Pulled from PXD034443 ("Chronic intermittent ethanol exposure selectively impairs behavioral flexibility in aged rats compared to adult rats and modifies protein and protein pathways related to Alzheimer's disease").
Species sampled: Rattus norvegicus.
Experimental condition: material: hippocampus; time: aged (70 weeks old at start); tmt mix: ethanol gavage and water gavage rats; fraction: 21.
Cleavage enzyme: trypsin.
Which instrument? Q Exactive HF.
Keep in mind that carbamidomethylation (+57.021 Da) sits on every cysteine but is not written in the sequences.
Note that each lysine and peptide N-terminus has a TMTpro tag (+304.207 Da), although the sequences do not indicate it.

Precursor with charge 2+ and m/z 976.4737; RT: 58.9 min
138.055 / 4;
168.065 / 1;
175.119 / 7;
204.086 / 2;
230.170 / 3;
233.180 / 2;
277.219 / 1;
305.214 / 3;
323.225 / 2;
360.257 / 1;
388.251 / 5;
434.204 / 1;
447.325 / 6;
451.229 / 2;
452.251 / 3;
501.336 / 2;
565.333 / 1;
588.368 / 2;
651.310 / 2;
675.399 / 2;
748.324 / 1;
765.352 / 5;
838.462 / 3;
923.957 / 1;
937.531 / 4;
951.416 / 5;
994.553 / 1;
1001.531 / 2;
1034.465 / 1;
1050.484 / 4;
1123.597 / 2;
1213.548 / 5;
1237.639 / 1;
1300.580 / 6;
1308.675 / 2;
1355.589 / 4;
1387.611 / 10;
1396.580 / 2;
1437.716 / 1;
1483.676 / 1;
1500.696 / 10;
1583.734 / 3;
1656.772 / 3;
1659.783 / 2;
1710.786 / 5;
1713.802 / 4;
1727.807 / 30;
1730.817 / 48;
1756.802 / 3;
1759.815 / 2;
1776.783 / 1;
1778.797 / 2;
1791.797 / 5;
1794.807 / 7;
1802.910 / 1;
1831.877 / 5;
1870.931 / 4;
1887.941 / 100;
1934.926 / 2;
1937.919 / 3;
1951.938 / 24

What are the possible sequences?
M[+15.9949]ISSYVGENAEFER
ID confidence: 0.99

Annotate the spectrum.
| m/z | ion |
|---|---|
| 1951.938 | parent |
| 1387.611 | y_12 |
| 1500.696 | y_13 |
| 175.119 | y_1 |
| 1300.580 | y_11 |
| 951.416 | y_8 |
| 765.352 | y_6 |
| 1213.548 | y_10 |
| 1050.484 | y_9 |
| 937.531 | b_6-CH4SO |
| 452.251 | b_1 |
| 305.214 | intact tag |
| 838.462 | b_5-CH4SO |
| 451.229 | y_3 |
| 501.336 | b_2-CH4SO |
| 1123.597 | b_8-CH4SO |
| 1759.815 | b_13-H2O |
| 588.368 | b_3-CH4SO |
| 651.310 | y_5 |
| 1001.531 | b_6 |
| 1308.675 | b_10-CH4SO |
| 675.399 | b_4-CH4SO |
| 748.324 | y_6-NH3 |
| 1483.676 | y_13-NH3 |
| 1437.716 | b_11-CH4SO |
| 565.333 | b_2 |
| 434.204 | y_3-NH3 |
| 994.553 | b_7-CH4SO |
| 1237.639 | b_9-CH4SO |

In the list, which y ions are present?
y1, y3, y5, y6, y8, y9, y10, y11, y12 and y13.

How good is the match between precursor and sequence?
The theoretical m/z is 976.4732, which gives an error of +0.5 ppm.

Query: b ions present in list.
b1, b2 and b6.